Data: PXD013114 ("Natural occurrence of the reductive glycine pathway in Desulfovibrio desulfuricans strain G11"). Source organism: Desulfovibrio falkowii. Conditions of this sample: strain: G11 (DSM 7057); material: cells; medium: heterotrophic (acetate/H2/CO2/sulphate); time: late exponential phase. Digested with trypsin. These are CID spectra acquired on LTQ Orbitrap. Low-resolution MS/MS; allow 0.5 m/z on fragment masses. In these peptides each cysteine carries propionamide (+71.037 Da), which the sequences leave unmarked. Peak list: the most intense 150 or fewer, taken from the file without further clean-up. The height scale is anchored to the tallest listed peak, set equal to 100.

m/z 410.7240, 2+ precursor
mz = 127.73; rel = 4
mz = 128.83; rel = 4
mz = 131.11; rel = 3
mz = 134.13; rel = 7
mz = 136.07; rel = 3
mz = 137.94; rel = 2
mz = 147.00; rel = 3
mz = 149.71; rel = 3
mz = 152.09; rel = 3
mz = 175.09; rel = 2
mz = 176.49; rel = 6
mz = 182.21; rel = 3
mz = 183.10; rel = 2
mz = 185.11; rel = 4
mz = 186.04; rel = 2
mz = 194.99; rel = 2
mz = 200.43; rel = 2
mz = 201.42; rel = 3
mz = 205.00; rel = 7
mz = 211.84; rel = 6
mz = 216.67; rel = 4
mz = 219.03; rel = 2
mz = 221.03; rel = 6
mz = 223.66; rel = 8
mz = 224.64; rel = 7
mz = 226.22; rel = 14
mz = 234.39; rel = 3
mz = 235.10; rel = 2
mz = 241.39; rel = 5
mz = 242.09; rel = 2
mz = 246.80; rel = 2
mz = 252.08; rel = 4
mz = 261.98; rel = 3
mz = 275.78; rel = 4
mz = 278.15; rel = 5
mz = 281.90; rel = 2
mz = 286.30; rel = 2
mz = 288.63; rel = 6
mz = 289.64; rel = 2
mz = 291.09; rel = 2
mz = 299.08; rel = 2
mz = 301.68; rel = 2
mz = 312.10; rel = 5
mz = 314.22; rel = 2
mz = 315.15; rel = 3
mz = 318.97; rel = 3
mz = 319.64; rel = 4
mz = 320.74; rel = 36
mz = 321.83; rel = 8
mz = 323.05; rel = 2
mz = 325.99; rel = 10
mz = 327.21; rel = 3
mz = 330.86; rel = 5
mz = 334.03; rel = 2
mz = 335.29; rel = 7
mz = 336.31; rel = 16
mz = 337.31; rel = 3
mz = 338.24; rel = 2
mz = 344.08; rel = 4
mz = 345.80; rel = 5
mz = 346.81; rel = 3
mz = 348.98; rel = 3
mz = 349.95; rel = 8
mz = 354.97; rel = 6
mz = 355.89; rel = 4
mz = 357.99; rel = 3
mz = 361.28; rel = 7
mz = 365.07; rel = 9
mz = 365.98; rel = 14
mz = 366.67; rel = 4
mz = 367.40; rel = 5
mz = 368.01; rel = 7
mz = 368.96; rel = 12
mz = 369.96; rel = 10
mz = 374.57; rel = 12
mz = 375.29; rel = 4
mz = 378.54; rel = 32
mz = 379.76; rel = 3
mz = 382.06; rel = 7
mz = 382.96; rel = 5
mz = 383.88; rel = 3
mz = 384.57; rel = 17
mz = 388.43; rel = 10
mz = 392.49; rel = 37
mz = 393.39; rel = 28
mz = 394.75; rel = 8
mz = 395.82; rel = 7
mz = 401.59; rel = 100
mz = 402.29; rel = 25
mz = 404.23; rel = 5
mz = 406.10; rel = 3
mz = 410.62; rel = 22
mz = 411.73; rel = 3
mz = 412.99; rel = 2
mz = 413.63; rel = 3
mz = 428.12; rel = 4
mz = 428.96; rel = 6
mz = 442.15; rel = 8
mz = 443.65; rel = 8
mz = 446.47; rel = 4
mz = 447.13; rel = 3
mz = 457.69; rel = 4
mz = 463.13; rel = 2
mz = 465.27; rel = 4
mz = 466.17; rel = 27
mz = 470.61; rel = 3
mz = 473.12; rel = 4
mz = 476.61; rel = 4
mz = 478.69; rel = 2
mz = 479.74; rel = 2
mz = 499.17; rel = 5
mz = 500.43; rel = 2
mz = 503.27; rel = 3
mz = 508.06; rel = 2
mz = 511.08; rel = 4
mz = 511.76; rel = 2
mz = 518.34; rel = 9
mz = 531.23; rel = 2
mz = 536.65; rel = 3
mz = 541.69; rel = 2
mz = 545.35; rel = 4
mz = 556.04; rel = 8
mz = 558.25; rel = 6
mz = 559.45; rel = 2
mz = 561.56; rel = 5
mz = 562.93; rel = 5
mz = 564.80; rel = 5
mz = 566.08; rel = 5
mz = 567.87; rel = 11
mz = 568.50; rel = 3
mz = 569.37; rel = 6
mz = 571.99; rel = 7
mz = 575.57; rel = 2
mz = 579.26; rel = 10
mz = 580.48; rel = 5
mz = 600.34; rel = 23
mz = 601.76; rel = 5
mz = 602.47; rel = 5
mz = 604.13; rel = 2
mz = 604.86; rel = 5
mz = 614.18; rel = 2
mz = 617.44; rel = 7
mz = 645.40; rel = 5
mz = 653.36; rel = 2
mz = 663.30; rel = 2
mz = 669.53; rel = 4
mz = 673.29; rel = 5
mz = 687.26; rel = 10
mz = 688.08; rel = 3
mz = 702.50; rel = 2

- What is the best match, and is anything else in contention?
  KLLSGTSD
Assignment confidence: 0.95

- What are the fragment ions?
  221.03 = y2 +SD, 466.17 = y5 +SGT, 579.26 = y6 +L, 442.15 = b4, 600.34 = b6 +GT, 687.26 = b7 +S, 401.59 = prec-H2O++, 688.08 = b7 M+1

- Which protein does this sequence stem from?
  Aminotransferase class I/II-fold pyridoxal phosphate-dependent enzyme (Defa_27910, A0ABQ0EBW8), residues 386 to 393.

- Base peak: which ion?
  The signal at m/z 401.59 corresponds to prec-H2O++, namely the whole peptide after loss of water.